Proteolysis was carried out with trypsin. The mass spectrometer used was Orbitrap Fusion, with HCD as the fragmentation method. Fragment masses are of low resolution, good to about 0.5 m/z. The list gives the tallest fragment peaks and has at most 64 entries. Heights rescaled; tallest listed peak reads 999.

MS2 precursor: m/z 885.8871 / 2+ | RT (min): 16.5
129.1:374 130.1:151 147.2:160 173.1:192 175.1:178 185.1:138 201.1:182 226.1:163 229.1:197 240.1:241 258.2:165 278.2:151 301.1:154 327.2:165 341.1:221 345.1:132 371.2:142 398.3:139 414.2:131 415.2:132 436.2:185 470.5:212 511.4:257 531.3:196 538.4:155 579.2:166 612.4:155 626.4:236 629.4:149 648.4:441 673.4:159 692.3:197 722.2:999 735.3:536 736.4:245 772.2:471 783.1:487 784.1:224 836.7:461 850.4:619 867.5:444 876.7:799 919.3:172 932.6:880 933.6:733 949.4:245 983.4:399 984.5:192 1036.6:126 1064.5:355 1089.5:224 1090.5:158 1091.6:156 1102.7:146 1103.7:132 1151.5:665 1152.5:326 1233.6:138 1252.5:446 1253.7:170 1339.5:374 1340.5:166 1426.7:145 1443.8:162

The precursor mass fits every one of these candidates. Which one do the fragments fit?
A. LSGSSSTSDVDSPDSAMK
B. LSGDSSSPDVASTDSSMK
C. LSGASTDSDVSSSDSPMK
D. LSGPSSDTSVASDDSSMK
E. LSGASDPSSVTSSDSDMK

A = LSGSSSTSDVDSPDSAMK.

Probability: 99%
Labelled peaks:
129.1  y(1)-18
147.2  y(1)
173.1  a(2)
201.1  b(2)
240.1  b(3)-18
258.2  b(3)
278.2  y(2)
327.2  b(4)-18
345.1  b(4)
414.2  b(5)-18
415.2  b(5)-17
436.2  y(4)
648.4  y(6)
735.3  y(7)
736.4  y(7) M+1
850.4  y(8)
876.7  p-18^2+
949.4  y(9)
1036.6  b(11)
1064.5  y(10)
1151.5  y(11)
1152.5  y(11) M+1
1252.5  y(12)
1253.7  y(12) M+1
1339.5  y(13)
1340.5  y(13) M+1
1426.7  y(14)